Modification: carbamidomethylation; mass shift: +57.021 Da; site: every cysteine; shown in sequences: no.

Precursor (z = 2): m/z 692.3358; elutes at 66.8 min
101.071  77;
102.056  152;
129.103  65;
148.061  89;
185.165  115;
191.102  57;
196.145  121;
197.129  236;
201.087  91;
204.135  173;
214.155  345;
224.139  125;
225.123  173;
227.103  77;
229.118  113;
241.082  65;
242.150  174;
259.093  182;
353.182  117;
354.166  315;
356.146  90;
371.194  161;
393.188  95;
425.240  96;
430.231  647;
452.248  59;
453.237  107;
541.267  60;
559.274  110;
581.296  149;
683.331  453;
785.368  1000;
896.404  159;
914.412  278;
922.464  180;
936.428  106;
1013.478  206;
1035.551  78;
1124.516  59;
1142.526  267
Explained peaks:
204.135 y2
430.231 y4
559.274 y5
785.368 y7
393.188 y7^2
914.412 y8
1013.478 y9
1142.526 y10
242.150 b2
371.194 b3
129.103 y1-H2O
541.267 y5-H2O
896.404 y8-H2O
1124.516 y10-H2O
224.139 b2-H2O
225.123 b2-NH3
353.182 b3-H2O
354.166 b3-NH3
452.248 b4-H2O
453.237 b4-NH3
581.296 b5-H2O
936.428 b8-H2O
101.071 a1
214.155 a2
683.331 prec-H2O^2
227.103 internal-EP
229.118 internal-EV
241.082 internal-EE-H2O
259.093 internal-EE
356.146 internal-EPE
102.056 immonium E
Rank 1: QLEVEPEEPEGK (99%)
Explained intensity: 85% | Backbone bonds with an ion: 7 of 11 | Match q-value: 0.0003 | Source protein: Lon protease homolog, mitochondrial (LONP1, A0A1D5NYJ2) | Location: 200-211 | Protein's organism: Gallus gallus | Order not shown by the fragments: Q1-L2, P6-E7, P9-E10, G11-K12

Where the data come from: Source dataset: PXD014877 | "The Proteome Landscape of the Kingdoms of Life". Recorded for this sample: organism: Gallus gallus; fraction: high-pH fraction 7. For digestion, trypsin was used. How were the spectra acquired? On Q Exactive, using HCD.